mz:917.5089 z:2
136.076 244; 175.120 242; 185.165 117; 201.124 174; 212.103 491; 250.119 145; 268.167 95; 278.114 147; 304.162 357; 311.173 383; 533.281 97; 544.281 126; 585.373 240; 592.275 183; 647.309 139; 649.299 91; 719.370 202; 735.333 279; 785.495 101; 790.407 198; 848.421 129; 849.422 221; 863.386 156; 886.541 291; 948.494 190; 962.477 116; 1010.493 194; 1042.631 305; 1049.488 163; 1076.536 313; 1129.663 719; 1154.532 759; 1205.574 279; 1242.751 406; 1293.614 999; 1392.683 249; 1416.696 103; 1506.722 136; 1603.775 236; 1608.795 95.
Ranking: {"NYSNLLSGVTSLPVTLR": "99%"}
Chemical formula: C81H136N22O26 | Mass error: +2.0 ppm | Bonds covered: 9 of 16 | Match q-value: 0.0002 | Neutral mass: 1833.003 Da | Order not fixed by the main ion series: N1-Y2, S3-L5, S11-L12, P13-L16
Fragment annotation: 136.08 -> immonium Y | 175.12 -> y1 | 250.12 -> a2 | 278.11 -> b2 | 585.37 -> y5 | 592.28 -> b5 | 785.50 -> y7 | 849.42 -> b8 | 886.54 -> y8 | 948.49 -> b9 | 1042.63 -> y10 | 1129.66 -> y11 | 1242.75 -> y12

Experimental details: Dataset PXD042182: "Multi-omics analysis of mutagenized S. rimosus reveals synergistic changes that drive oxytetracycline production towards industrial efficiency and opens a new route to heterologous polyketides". The analysed material came from Streptomyces rimosus subsp. rimosus. Experimental condition: material: cells. The digesting enzyme was trypsin. Measurements were performed with Q Exactive HF as the instrument. Charge deconvolution was applied to those fragments whose charge was readable.